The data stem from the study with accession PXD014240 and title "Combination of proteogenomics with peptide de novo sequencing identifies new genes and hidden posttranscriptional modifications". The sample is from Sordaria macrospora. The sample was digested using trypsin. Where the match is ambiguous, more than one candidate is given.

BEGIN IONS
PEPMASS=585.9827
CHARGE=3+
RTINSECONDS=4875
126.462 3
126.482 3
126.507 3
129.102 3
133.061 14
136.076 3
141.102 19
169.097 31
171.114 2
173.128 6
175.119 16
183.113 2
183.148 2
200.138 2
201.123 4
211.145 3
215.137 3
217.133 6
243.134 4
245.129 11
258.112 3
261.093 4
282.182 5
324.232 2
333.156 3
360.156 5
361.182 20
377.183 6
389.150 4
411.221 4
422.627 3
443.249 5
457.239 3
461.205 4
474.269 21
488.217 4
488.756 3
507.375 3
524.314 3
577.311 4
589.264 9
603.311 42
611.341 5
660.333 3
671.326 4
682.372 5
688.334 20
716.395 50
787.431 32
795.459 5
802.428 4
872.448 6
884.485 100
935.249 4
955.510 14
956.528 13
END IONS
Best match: VTMEQVLAPAIELGER
Estimated confidence: very strong, 99%
PTMs: none | Elemental formula: C76H130N20O25S | Calculated monoisotopic mass: 1754.9237 Da | Matched intensity: 76% | Protein: Lincomycin-condensing protein lmbA (SMACR_04456, A0A8S8ZUP2) | Location: 152-167
Annotation:
884.485  y(8)
716.395  y(6)
603.311  y(5)
787.431  y(7)
169.097  int AP
474.269  y(4)
688.334  b(6)
361.182  y(3)
141.102  int AP-CO
175.119  y(1)
955.510  y(9)
589.264  b(5)
173.128  a(2)
872.448  b(8)
282.182  int LAP
201.123  b(2)
411.221  int PAIE
389.150  int MEQ
488.217  int MEQV
243.134  int IE
461.205  b(4)
261.093  int ME
457.239  y(4)-NH3
215.137  int IE-CO
183.113  b(2)-H2O
171.114  int LG